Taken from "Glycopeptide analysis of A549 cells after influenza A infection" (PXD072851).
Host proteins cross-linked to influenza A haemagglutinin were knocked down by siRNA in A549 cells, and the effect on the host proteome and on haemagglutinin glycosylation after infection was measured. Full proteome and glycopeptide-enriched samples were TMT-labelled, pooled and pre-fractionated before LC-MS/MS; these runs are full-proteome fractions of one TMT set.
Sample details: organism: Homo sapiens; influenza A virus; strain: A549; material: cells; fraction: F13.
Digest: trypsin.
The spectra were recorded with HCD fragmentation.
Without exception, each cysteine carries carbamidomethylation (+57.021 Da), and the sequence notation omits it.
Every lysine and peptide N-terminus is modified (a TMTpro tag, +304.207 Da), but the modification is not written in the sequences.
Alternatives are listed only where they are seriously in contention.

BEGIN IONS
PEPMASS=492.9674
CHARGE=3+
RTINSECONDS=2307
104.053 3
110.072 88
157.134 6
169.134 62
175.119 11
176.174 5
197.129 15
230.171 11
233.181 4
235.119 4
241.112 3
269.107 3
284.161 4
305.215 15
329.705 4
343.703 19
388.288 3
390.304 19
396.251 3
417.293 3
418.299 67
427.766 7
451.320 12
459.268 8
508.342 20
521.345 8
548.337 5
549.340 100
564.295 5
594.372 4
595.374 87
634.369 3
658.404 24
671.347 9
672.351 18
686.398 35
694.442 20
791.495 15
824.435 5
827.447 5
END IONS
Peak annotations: 451.32 y1 | 508.34 y2 | 595.37 y3 | 694.44 y4 | 791.50 y5 | 396.25 y5++ | 418.30 b1 | 549.34 b2 | 686.40 b3 | 343.70 b3++ | 390.30 a1 | 521.35 a2 | 658.40 a3 | 169.13 internal PV-CO | 197.13 internal PV | 235.12 internal HP | 241.11 internal MH-CO | 269.11 internal MH | 284.16 internal PVS | 104.05 imm. M | 110.07 imm. H | 305.22 cleaved tag
Candidates:
1. IMHPVSGK	very high
PTMs: only the fixed ones | Error: +1.6 ppm | Bond coverage: 7 of 7 | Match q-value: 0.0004 | Protein match: ADP-ribose pyrophosphatase, mitochondrial (NUDT9, Q9BW91) | Taxon: Homo sapiens | Order taken from the database: none